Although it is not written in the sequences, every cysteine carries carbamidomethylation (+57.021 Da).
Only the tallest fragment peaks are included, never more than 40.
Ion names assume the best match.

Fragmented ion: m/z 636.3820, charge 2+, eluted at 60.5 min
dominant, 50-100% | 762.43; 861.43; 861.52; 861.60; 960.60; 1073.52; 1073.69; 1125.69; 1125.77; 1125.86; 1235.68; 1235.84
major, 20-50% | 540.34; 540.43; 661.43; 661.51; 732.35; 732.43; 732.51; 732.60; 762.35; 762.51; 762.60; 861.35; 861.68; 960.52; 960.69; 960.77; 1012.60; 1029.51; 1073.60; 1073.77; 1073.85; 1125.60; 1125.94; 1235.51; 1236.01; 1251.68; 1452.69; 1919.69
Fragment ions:
- 661.43: y6
- 732.43: y7
- 861.52: y8
- 960.60: y9
- 1073.69: y10
- 540.43: b5
- 1012.60: b10
- 1125.77: b11
Candidate peptides:
* VVIVEATTQAIK	fairly confident
Modified residues: none
Formula: C57H102N14O18
Calculated mass: 1270.7497 Da
Error: -0.2 ppm
Explained intensity: 25%
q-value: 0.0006
Protein match: Small ribosomal subunit protein bS6 (rpsF, Q6MUK4)
Measured neutral mass: 1270.749 Da
Peptide ends: one end was not made by the enzyme
Order not shown by the fragments: T7-A10

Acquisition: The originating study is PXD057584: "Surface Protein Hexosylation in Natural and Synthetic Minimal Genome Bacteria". Organisms in this study: Mycoplasmoides genitalium G37 and Mycoplasma mycoides subsp. capri str. GM12. Experimental condition: strain: JCVI-Syn3A; material: membrane-enriched cell fraction; genotype: synthetic minimal genome; medium: SP4 medium with 3 mg/mL maltose; time: stationary phase; extract: trypsin/Lys-C digest, C18 cleanup. The proteins underwent trypsin digestion. MS used: LTQ Orbitrap Velos Pro. MS2 resolution: low (0.5 m/z tolerance).